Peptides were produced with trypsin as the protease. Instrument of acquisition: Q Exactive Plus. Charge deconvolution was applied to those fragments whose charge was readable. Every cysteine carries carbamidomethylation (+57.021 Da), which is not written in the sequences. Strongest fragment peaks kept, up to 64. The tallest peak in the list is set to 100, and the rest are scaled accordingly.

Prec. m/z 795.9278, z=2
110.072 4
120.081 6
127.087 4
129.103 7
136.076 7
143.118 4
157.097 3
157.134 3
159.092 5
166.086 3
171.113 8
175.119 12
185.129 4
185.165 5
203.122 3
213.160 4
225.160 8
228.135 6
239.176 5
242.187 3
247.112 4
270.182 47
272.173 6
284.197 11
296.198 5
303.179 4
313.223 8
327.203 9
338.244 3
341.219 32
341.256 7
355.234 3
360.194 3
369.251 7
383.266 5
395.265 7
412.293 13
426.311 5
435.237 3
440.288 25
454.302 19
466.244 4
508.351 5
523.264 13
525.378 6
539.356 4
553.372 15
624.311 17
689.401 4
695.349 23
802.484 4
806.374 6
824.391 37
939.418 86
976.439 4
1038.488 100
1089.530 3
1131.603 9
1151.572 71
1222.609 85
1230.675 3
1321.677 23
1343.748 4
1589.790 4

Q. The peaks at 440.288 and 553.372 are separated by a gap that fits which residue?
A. The two peaks differ by 113.084; this matches leucine or isoleucine (L/I), residue mass 113.084.

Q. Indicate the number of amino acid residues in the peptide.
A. It has 15 residues.

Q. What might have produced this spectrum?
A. VGIVALVDEATGYQR
Chance of being right: 0.99

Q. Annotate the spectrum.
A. 175.119 [y1], 303.179 [y2], 466.244 [y3], 523.264 [y4], 624.311 [y5], 695.349 [y6], 824.391 [y7], 939.418 [y8], 1038.488 [y9], 1151.572 [y10], 1222.609 [y11], 1321.677 [y12], 157.097 [b2], 270.182 [b3], 369.251 [b4], 440.288 [b5], 553.372 [b6], 806.374 [y7-H2O], 129.103 [a2], 242.187 [a3], 341.256 [a4], 412.293 [a5], 525.378 [a6], 143.118 [int(GI-CO)], 157.134 [int(AL-CO)], 171.113 [int(GI)], 185.129 [int(AL)], 185.165 [int(IV-CO)], 213.160 [int(IV)], 284.197 [int(IVA)], 341.219 [int(GIVA)], 383.266 [int(VALV)], 136.076 [Imm-Y]